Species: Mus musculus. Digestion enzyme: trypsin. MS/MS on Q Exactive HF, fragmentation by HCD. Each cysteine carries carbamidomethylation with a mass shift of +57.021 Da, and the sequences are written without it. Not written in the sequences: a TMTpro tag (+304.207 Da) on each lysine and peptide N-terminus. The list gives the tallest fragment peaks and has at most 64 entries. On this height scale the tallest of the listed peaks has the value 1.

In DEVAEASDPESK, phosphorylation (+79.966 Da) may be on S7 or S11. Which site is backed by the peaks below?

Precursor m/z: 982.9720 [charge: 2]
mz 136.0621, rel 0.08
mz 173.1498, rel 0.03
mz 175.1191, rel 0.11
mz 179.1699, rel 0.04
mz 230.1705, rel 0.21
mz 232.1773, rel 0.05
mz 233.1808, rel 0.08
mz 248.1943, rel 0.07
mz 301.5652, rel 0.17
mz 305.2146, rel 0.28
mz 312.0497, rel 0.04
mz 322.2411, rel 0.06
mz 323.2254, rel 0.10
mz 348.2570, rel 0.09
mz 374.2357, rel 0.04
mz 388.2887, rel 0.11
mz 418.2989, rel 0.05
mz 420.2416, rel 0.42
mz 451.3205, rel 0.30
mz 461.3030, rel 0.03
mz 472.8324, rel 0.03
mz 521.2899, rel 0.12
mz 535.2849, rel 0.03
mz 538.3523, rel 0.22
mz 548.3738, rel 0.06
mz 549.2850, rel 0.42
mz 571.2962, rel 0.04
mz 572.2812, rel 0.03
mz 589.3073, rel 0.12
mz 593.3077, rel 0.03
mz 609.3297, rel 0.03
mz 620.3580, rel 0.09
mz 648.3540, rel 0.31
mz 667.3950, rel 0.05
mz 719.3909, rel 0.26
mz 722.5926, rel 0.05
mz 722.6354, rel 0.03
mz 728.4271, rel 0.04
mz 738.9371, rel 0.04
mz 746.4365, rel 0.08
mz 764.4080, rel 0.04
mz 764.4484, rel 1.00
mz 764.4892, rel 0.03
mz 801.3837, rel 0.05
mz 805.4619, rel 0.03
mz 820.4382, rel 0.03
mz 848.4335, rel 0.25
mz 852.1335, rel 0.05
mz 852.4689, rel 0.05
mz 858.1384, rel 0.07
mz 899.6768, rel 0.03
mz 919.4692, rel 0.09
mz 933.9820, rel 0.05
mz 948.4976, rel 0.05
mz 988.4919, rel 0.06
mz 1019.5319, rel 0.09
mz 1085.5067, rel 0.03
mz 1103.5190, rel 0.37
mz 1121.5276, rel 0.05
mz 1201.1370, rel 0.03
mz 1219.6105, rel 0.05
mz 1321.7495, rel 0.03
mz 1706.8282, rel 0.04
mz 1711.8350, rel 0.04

Modification site S7, peptide DEVAEAS(+79.97)DPESK. A fit to y2 at 538.3523, y3 at 667.3950 and y4 at 764.4484 is obtained with S7 and not with S11.

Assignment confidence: 99%
Annotation:
305.21  whole tag
420.24  b1
451.32  y1
521.29  a2
538.35  y2
549.29  b2
620.36  a3
648.35  b3
667.40  y3
719.39  b4
746.44  y4-H2O
764.45  y4
820.44  a5
848.43  b5
919.47  b6
933.98  prec-H3PO4++
948.50  y6-H3PO4
988.49  b7-H3PO4
1019.53  y7-H3PO4
1103.52  b8-H3PO4
1219.61  y9-H3PO4